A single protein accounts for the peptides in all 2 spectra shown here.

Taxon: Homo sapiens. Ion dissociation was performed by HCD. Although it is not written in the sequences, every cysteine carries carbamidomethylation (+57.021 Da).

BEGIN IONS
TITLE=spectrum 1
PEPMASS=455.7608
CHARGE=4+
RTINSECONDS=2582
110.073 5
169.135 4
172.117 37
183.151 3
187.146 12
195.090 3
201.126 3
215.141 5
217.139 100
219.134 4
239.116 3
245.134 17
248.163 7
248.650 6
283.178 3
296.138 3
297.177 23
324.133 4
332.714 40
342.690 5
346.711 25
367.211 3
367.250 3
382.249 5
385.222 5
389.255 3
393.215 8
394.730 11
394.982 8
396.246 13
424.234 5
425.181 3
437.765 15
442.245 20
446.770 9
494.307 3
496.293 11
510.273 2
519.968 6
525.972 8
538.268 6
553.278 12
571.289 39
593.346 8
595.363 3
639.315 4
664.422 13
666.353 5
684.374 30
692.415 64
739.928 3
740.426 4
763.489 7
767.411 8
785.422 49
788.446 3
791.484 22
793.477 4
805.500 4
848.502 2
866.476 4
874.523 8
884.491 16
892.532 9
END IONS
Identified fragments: 248.16 y2 +TK; 385.22 y3 +H; 442.25 y4 +G; 571.29 y5 +E; 684.37 y6 +L; 342.69 y6 2+; 785.42 y7 +T; 393.22 y7 2+; 884.49 y8 +V; 739.93 y13 2+; 525.97 y14 3+ +P; 394.73 y14 4+; 245.13 b2 +ML; 740.43 b6; 367.21 y3-H2O; 424.23 y4-H2O; 553.28 y5-H2O; 767.41 y7-H2O; 866.48 y8-H2O; 217.14 a2; 187.15 int. TL-CO; 195.09 int. GH; 201.13 int. VT; 215.14 int. TL; 239.12 int. HT; 296.14 int. GHT; 324.13 int. EGH; 367.25 int. PLR; 425.18 int. EGHT; 496.29 int. PLRE; 593.35 int. PLREP; 692.42 int. PLREPV; 110.07 imm. H; 394.98 y14 4+ iso1
Ranking: {"MLPLREPVVTLEGHTK": 0.99}

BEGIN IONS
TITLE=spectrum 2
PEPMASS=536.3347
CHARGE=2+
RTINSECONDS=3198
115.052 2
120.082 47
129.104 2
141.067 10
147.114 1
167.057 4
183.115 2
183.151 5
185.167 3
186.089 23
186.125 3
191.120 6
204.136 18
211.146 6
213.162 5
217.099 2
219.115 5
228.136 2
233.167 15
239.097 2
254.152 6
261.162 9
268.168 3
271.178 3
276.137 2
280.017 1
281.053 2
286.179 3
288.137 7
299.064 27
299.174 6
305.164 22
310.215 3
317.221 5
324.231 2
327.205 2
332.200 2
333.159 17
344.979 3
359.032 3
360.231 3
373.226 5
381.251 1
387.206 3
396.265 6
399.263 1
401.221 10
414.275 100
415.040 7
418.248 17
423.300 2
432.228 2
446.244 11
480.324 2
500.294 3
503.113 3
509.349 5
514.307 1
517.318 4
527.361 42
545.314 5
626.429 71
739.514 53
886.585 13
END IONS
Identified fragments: 147.11 y1 +K; 204.14 y2 +G; 317.22 y3 +L; 414.28 y4 +P; 527.36 y5 +L; 626.43 y6 +V; 739.51 y7 +L; 886.59 y8 +F; 115.05 b2 +GG; 186.09 b3 +A; 333.16 b4 +F; 446.24 b5 +L; 545.31 b6 +V; 129.10 y1-H2O; 186.13 y2-H2O; 396.27 y4-H2O; 305.16 a4; 418.25 a5; 517.32 a6; 183.15 int. LP-CO; 185.17 int. LV-CO; 191.12 int. AF-CO; 211.15 int. LP; 213.16 int. LV; 219.12 int. AF; 233.17 int. FL-CO; 261.16 int. FL; 268.17 int. PLG; 276.14 int. GAF; 310.22 int. VLP; 324.23 int. LPL; 332.20 int. AFL; 360.23 int. FLV; 381.25 int. LPLG; 423.30 int. LVLP; 120.08 imm. F
Ranking: {"GGAFLVLPLGK": 0.99}

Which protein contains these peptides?
Coronin-1A (CORO1A, P31146).

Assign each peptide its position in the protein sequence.
GGAFLVLPLGK (56-66), MLPLREPVVTLEGHTK (117-132).

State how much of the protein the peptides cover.
The protein has 461 residues and they cover 27 of them (6%).